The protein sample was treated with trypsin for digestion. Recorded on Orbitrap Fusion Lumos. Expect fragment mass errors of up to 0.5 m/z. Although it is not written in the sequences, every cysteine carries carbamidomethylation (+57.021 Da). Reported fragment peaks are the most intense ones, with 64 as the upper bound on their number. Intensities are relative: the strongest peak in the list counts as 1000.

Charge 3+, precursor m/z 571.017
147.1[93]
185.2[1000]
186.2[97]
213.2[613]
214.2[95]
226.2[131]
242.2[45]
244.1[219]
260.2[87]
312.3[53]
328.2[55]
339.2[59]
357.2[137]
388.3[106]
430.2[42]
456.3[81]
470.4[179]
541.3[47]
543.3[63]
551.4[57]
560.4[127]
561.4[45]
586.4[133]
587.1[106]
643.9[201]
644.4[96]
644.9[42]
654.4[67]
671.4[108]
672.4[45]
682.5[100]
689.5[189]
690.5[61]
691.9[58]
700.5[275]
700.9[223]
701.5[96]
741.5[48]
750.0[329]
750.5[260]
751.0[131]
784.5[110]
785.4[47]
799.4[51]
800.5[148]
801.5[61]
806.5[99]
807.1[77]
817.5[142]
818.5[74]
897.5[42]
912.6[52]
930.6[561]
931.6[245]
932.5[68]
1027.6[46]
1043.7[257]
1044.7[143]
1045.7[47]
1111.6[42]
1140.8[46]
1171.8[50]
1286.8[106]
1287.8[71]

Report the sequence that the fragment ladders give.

Given a precursor m/z of 571.017 and a charge of 3+, the neutral mass equals 1710.029 Da.

y series, read from the C-terminus, starting from water plus a proton (19.018):
y1 147.1: +128.1 = K/Q
y2 260.2: +113.1 = L/I
y3 388.3: +128.1 = K/Q
y5 560.4: +172.1 = maybe A + T, or D + G; order not shown
y6 689.5: +129.1 = E
y7 817.5: +128.0 = K/Q
y8 930.6: +113.1 = L/I
y9 1043.7: +113.1 = L/I
y10 1171.8: +128.1 = K/Q
y11 1286.8: +115.0 = D
End of the y ladder to MH+: 424.2 = residues not identified by this step

For the b series, read from the N-terminus and start from a proton (1.007):
b2 213.2: +212.2 = maybe D + P, or L/I + V; order not shown
b3 312.3: +99.1 = V

b 312.3 plus y 1286.8 differs from the neutral mass plus two protons by 112.9 = L/I

Combined: (212.2 Da)VLD(K/Q)LL(K/Q)E(172.1 Da)(K/Q)L(K/Q). These steps give only the mass of each gap. I and L are not distinguished.

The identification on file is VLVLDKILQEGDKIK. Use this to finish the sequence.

212.2 = VL (calculated 212.152)
172.1 = GD (calculated 172.048)
The whole peptide comes to 1710.029 Da, against 1710.029 measured.

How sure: 99%
Interpreted peaks:
ion	m/z
y1	147.1
a2	185.2
b2	213.2
y2-H2O	242.2
y2	260.2
b3	312.3
y3	388.3
y5-NH3	543.3
y5	560.4
y5 M+1	561.4
y10++	586.4
y11++	643.9
y6-H2O	671.4
y6	689.5
y6 M+1	690.5
y12++	700.5
y13++	750.0
y7-H2O	799.4
y14++	806.5
y7	817.5
y7 M+1	818.5
y8-H2O	912.6
y8	930.6
y8 M+1	931.6
y9	1043.7
y9 M+1	1044.7
y10	1171.8
y11	1286.8
y11 M+1	1287.8